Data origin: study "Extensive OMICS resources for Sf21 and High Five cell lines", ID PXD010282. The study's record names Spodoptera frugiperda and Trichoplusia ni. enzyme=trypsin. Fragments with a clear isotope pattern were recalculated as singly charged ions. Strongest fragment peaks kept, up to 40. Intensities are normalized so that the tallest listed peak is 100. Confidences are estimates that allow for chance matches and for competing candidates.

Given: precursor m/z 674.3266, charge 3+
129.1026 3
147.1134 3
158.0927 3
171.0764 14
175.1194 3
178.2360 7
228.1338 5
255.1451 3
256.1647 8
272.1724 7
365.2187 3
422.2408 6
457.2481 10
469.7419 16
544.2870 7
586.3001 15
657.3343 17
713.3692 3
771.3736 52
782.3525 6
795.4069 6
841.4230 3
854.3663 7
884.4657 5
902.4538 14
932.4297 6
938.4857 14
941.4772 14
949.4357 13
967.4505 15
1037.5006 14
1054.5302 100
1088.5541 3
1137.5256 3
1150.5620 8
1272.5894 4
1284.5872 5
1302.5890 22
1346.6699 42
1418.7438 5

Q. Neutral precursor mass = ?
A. 2019.958 Da, calculated as (m/z − 1.00728) × 3.

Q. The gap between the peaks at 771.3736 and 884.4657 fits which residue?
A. The gap equals 113.0921 and corresponds to leucine or isoleucine (L/I), which has a residue mass of 113.0841.

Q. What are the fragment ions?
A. 158.09 is y1-NH3 | 171.08 is P(+15.99)G internal | 175.12 is y1 | 228.13 is IN internal | 255.15 is y2-NH3 | 272.17 is y2 | 365.22 is PPGL internal | 457.25 is y4 | 586.30 is y5 | 657.33 is y6 | 771.37 is y7 | 854.37 is b10 | 884.47 is y8 | 941.48 is y9 | 949.44 is b11-H2O | 967.45 is b11 | 1037.50 is y10-NH3 | 1054.53 is y10 | 1137.53 is b13 | 1418.74 is y14

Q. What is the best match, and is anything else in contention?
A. GSTGDQGPPGLP(+15.99)GINAENAPR
P(correct): 90%

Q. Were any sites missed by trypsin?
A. The peptide contains none.

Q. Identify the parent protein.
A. Collagen alpha-1(IV) chain (LOC113501211, A0A7E5WD26, Trichoplusia ni), residues 1254 to 1274.

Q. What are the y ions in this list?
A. y1, y2, y4, y5, y6, y7, y8, y9, y10 and y14.